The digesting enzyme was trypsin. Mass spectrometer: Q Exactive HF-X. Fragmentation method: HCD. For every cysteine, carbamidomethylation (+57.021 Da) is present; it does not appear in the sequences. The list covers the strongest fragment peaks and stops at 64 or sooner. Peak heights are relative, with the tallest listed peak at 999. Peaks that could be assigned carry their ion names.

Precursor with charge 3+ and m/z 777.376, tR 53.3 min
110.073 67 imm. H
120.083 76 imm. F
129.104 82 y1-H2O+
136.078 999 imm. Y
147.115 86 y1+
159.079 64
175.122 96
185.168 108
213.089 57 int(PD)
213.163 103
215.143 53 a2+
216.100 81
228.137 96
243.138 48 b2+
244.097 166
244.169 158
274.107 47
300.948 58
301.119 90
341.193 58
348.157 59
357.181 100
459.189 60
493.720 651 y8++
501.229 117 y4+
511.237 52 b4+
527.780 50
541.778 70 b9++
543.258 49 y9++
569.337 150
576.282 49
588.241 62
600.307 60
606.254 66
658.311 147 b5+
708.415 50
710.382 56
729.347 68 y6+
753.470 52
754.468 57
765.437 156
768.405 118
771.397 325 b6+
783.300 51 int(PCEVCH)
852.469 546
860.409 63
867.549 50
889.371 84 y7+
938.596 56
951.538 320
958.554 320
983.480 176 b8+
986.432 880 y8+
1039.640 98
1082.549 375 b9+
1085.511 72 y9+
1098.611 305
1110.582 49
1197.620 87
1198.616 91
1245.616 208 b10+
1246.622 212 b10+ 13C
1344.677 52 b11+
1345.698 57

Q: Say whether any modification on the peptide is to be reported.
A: Nope.

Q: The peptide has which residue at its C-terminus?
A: Lysine, symbol K.

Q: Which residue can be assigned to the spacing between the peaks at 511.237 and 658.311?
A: The peaks are 147.074 apart, matching phenylalanine (F) with residue mass 147.068.

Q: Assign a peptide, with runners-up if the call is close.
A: IEMHFLPDVYVPCEVCHGK, 99%
Further peaks fit a co-eluting peptide: NELSSEAITTFVDK, 2+, precursor 777.41. Ions: b2+ 244.097, b3+ 357.181, y6+ 710.382, y10+ 1110.582, y11+ 1197.620